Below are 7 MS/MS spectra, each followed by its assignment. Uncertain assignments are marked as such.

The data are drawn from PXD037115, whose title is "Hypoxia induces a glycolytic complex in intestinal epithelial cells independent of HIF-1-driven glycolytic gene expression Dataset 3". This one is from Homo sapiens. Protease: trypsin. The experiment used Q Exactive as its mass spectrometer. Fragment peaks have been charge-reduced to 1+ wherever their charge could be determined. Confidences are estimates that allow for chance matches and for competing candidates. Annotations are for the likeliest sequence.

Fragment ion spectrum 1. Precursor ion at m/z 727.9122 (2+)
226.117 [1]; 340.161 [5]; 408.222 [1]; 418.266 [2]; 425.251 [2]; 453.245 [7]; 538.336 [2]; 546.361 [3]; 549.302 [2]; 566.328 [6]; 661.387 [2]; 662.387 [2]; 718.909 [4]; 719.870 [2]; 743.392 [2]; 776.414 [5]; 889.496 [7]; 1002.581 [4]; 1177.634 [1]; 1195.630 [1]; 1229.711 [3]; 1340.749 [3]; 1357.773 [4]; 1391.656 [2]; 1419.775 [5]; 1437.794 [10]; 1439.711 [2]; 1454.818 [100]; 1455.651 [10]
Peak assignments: 1454.818: prec, 453.245: b4, 889.496: y8, 566.328: b5, 340.161: b3, 776.414: y7, 1002.581: y9, 1357.773: y12, 718.909: prec-H2O²⁺, 1340.749: y12-NH3, 1229.711: y11, 546.361: y5, 418.266: y4, 425.251: a4, 662.387: b6-NH3, 661.387: y6, 538.336: a5, 549.302: b5-NH3, 1195.630: b11, 226.117: b2
Leading candidate: PQNLLIDDKGTIK
Match confidence: high
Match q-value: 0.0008

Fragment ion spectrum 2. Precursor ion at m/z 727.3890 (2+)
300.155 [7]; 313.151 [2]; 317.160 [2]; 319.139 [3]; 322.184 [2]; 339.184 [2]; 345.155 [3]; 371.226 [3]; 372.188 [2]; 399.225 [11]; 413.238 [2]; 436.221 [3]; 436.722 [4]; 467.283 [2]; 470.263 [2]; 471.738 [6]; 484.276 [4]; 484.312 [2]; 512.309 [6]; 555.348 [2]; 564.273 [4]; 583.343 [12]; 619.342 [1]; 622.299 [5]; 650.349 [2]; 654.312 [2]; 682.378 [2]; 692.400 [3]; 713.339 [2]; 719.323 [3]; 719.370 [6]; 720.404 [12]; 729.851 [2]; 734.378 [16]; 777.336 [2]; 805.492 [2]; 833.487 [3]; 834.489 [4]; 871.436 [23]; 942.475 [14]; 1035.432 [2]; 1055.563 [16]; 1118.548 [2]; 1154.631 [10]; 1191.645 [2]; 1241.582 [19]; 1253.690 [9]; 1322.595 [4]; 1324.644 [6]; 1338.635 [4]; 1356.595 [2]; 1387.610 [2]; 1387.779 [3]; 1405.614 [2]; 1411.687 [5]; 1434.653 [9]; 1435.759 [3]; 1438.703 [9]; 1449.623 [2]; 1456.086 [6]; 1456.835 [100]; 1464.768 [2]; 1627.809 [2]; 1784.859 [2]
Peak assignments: 871.436: y9, 1055.563: y11, 734.378: y8, 942.475: y10, 583.343: b6, 720.404: b7, 399.225: b4, 1154.631: y12, 1253.690: y13, 300.155: b3, 471.738: y10²⁺, 512.309: b5, 564.273: y6, 833.487: b8, 371.226: a4, 436.221: y9²⁺, 484.312: a5, 805.492: a8, 555.348: a6, 322.184: int. LAH
Leading candidate: AEVVLAHLGGGSTSR
Match confidence: high
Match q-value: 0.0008 | Cleavage: one end was not made by the enzyme

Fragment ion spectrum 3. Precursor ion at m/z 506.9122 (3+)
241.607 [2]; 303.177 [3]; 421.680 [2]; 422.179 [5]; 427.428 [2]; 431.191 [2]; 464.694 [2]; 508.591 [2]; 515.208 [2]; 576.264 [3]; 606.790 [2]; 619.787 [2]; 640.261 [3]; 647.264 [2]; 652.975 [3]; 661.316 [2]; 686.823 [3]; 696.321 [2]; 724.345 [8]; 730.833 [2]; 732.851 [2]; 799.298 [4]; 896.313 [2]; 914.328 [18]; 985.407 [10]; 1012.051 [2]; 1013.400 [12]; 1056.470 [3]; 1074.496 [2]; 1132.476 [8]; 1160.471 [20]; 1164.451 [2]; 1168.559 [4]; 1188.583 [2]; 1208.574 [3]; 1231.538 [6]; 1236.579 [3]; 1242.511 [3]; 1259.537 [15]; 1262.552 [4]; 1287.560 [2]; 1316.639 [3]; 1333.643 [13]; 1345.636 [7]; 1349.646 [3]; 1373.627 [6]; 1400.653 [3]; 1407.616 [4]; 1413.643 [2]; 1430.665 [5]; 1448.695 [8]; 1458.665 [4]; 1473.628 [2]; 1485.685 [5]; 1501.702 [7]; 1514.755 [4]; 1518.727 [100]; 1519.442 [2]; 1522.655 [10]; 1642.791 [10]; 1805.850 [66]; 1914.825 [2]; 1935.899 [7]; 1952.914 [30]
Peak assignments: 1518.727: prec, 1160.471: b10, 914.328: b8, 1259.537: b11, 1333.643: y11, 1013.400: b9, 985.407: a9, 724.345: y12²⁺, 1132.476: a10, 1231.538: a11, 1430.665: y12-NH3, 1168.559: y10-H2O, 1316.639: y11-NH3, 1056.470: y9-NH3, 1242.511: b11-NH3, 896.313: b8-H2O
Leading candidate: ANFLNSNDVFVLK plus a calcium ion in place of two protons (+37.947 Da), site not determined
Match confidence: fairly high

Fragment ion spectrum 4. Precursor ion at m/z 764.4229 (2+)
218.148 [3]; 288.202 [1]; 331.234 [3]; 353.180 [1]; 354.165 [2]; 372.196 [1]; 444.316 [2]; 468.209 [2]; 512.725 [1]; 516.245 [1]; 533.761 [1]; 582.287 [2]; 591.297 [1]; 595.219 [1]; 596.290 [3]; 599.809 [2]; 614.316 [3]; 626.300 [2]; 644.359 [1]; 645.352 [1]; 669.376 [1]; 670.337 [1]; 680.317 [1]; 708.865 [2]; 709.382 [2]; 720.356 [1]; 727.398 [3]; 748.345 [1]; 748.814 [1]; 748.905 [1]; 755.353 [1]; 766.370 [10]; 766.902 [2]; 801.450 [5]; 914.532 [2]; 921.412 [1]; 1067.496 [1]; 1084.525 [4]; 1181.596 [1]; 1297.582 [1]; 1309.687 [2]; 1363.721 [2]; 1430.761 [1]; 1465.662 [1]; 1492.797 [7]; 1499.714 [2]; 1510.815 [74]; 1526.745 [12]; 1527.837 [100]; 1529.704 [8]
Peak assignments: 1527.837: prec, 801.450: y7, 1084.525: b9, 218.148: y2, 331.234: y3, 614.316: b5, 727.398: b6, 444.316: y4, 709.382: b6-H2O, 914.532: y8, 1363.721: b12-H2O, 354.165: b3-NH3, 468.209: b4-H2O, 533.761: b9-H2O²⁺, 1067.496: b9-NH3, 353.180: b3-H2O
Leading candidate: QLEDKLNNELLAK
Match confidence: fairly high
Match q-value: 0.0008 | Cleavage: one end was not made by the enzyme

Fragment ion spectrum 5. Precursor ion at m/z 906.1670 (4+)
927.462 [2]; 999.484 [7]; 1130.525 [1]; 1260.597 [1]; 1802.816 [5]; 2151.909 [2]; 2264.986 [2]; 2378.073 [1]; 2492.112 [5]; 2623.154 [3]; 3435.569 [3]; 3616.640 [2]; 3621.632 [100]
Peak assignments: 3621.632: prec, 999.484: y8, 2492.112: b21, 2623.154: b22, 3435.569: y28, 2151.909: b18, 2264.986: b19, 2378.073: b20, 1130.525: y9, 1260.597: b11
Leading candidate: ADAQQNKFNKDQQSAFYEILNMPNLNEEQR + a potassium ion in place of a proton (+37.956 Da) (site open)
Match confidence: low

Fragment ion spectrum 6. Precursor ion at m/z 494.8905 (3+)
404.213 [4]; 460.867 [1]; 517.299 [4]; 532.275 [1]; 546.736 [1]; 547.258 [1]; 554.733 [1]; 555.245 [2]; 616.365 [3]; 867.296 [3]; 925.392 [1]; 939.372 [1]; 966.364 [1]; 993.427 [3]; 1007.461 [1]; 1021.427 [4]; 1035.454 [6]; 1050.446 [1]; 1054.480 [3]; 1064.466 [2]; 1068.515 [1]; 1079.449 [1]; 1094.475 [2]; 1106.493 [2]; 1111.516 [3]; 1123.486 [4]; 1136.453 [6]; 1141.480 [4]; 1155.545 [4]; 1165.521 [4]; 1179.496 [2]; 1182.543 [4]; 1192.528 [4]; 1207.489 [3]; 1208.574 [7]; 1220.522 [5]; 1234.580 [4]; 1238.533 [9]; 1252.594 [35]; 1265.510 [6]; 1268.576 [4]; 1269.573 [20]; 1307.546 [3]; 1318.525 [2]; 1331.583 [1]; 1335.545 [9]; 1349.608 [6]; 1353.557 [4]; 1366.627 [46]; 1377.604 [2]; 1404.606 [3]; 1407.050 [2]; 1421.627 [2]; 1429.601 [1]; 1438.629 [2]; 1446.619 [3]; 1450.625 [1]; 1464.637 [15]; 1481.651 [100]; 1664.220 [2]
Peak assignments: nothing assigned
Leading candidate: unknown

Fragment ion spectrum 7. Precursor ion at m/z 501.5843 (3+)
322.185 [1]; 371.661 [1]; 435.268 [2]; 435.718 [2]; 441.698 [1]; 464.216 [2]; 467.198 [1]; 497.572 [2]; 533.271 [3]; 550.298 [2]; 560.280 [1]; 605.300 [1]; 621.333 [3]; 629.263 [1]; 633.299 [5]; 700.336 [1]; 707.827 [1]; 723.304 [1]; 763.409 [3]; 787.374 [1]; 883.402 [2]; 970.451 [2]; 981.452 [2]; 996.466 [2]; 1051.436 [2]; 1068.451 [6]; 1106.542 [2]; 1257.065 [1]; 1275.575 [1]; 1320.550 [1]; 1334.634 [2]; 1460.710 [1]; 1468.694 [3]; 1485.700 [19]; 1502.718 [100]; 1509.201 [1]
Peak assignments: nothing assigned
Leading candidate: unknown